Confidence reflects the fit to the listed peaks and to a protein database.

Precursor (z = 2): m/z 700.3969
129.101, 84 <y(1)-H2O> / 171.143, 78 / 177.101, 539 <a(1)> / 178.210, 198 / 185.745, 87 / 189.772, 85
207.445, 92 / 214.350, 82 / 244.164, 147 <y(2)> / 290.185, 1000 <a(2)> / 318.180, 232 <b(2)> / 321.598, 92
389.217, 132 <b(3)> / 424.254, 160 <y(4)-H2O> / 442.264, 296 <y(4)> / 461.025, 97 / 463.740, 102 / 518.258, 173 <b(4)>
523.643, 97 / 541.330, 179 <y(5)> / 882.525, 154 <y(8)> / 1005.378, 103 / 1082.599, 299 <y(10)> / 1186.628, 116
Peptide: (+57.02)-FLAELLDVPTPK, 0.70

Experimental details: Sample organism: Mycolicibacterium smegmatis. Sample conditions: material: cells; genotype: ApeB-FLAG; treatment: anhydrotetracycline induction; dose: 10 ng/mL anhydrotetracycline; time: exponential phase (6 h); medium: Middlebrook 7H9 with 0.2% glycerol and 0.05% Tween 80; extract: anti-FLAG immunoprecipitation eluate. Protein cleavage by trypsin. The spectra come from Orbitrap Fusion Lumos, and fragmentation was by HCD.